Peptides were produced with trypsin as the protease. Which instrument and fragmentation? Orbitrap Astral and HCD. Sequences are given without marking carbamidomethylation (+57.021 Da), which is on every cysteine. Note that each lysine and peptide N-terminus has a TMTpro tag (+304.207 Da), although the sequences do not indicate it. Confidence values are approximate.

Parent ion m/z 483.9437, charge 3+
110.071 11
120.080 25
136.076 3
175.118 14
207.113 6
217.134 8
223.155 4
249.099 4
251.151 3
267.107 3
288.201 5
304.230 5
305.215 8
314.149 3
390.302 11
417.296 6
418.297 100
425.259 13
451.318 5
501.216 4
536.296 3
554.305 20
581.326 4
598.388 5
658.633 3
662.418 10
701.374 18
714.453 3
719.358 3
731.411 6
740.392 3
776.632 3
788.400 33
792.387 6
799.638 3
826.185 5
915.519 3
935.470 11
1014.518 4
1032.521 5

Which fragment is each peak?
175.118,y1
288.201,y2
425.259,y3
554.305,y4
701.374,y5
788.400,y6
935.470,y7
1032.521,y8
418.297,b1
662.418,b3
536.296,y4-H2O
1014.518,y8-H2O
390.302,a1
223.155,int(HI-CO)
249.099,int(EH-H2O)
251.151,int(HI)
267.107,int(EH)
110.071,imm. H
120.080,imm. F
305.215,cleaved tag

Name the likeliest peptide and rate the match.
LPFSFEHIR
Chance of being right: 0.99